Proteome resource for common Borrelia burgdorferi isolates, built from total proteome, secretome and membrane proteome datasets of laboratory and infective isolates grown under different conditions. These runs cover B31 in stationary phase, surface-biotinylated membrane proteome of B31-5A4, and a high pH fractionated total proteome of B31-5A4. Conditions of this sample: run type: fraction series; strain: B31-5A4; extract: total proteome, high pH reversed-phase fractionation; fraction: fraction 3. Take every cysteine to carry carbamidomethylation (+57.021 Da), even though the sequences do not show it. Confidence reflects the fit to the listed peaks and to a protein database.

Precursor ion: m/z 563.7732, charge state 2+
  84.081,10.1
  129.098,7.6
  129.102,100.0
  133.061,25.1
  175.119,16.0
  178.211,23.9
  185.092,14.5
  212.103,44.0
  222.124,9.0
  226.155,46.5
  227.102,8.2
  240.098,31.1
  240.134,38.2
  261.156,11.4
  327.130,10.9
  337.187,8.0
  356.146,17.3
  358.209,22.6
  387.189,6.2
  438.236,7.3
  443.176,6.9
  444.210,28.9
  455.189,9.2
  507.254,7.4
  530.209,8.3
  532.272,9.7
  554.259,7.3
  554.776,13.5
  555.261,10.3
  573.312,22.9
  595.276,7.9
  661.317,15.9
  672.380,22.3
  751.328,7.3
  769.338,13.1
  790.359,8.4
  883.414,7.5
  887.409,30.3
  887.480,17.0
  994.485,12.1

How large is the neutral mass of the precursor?
1125.532 Da; that is (m/z − 1.00728) times 2.

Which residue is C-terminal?
N, that is, asparagine.

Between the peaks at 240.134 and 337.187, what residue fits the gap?
Spacing 97.053 -> proline (P), residue mass 97.053.

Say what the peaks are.
y1 at 133.061, y2 at 261.156, y3 at 358.209, y5 at 532.272, y6 at 661.317, y7 at 790.359, y8 at 887.409, y8 2+ at 444.210, b2 at 240.134, b3 at 337.187, b5 at 595.276, b7 at 769.338, b9 at 994.485, b2-H2O at 222.124, b7-H2O at 751.328, parent-NH3 2+ at 555.261, internal PEE at 356.146, internal PEES at 443.176, internal PEESS at 530.209, immonium K-NH3 at 84.081

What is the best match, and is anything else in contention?
(pyro)-EKPEESSPKN
Match confidence: confident, 99%

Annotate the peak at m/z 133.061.
m/z 133.061: y1, the last residue (N), charge 1+.

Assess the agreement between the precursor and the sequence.
m/z (calc) = 563.7724; error = +1.4 ppm.

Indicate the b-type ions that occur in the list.
b2, b3, b5, b7 and b9.

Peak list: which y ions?
y1, y2, y3, y5, y6, y7 and y8.